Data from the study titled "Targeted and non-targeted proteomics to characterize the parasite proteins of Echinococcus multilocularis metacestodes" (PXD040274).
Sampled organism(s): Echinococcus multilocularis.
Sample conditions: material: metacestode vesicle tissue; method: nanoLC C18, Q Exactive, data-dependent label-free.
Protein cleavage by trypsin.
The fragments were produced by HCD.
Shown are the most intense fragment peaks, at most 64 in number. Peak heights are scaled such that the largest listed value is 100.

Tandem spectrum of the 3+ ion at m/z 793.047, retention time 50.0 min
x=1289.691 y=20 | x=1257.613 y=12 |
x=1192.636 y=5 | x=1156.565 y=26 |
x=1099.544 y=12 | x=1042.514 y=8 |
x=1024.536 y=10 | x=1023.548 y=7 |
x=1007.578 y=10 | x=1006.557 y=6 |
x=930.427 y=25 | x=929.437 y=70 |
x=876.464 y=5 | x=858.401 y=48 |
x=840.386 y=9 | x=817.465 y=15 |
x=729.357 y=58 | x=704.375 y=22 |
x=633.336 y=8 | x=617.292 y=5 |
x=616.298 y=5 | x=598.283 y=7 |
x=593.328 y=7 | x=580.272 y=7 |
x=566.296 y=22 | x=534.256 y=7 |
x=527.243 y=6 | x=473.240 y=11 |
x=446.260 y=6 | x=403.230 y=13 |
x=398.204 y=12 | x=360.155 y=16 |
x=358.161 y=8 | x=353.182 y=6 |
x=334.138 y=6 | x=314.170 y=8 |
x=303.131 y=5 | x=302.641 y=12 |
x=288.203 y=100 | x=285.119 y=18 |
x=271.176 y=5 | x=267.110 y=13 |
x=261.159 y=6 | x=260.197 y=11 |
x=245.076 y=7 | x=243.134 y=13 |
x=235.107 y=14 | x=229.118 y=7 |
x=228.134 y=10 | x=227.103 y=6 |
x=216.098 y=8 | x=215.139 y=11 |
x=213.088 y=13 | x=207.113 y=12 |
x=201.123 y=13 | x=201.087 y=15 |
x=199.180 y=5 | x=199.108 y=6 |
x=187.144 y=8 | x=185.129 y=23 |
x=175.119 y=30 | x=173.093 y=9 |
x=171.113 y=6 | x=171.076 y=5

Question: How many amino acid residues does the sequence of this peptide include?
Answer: The peptide has 22 residues.

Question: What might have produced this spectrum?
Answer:
* GGSTIEALEDFTGGLAEYYDLR (99%)

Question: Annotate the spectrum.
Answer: 288.203 y2; 929.437 y7; 729.357 y5; 858.401 y6; 175.119 y1; 1156.565 y10; 185.129 internal AL; 566.296 y4; 285.119 b4-H2O; 201.087 internal EA; 201.123 internal DL-CO; 243.134 internal IE; 403.230 y3; 1099.544 y9; 398.204 b5-H2O; 1257.613 y11; 215.139 internal TI; 228.134 internal GGL; 173.093 internal EA-CO; 840.386 y6-H2O; 1042.514 y8; 358.161 internal LED; 314.170 internal IEA; 187.144 internal TI-CO; 216.098 internal TGG; 229.118 internal DL; 598.283 b7-H2O; 245.076 internal ED; 527.243 b6-H2O; 171.113 internal GL; 271.176 y2-NH3; 616.298 b7; 303.131 b4

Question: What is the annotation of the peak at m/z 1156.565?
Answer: m/z 1156.565 represents y10, namely the last 10 residues (GGLAEYYDLR), charge 1+.